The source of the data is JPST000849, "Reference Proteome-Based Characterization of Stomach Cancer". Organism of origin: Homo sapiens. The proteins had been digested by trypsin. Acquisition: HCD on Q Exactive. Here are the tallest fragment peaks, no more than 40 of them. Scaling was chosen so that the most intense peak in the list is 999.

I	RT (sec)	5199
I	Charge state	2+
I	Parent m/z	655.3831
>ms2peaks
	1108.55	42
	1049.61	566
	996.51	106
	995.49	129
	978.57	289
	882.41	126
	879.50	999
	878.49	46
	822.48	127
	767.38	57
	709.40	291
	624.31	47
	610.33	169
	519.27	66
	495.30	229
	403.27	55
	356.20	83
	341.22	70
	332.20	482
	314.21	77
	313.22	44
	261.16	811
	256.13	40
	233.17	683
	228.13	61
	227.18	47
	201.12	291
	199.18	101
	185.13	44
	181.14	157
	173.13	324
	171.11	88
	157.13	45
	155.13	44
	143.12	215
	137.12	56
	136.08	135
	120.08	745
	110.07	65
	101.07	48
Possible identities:
1. FLAVGLVDNTVR[+6.0201] (99%)
Elemental formula: C53[13C]6H98N16O17
Error: +1.5 ppm
Source protein: Splicing factor 3B subunit 3 (SF3B3, Q15393)
Position in protein: 604-615
Organism: Homo sapiens
Observed mass: 1308.752 Da
Residues whose order the peaks leave open: F1-L2, N9-V11
Explained peaks: 181.14 -> y1, 495.30 -> y4, 610.33 -> y5, 709.40 -> y6, 822.48 -> y7, 879.50 -> y8, 978.57 -> y9, 1049.61 -> y10, 261.16 -> b2, 332.20 -> b3, 233.17 -> a2, 143.12 -> internal AV-CO, 157.13 -> internal LA-CO, 171.11 -> internal AV, 173.13 -> internal TV-CO, 185.13 -> internal LA, 201.12 -> internal TV, 228.13 -> internal AVG, 341.22 -> internal LAVG, 120.08 -> Imm-F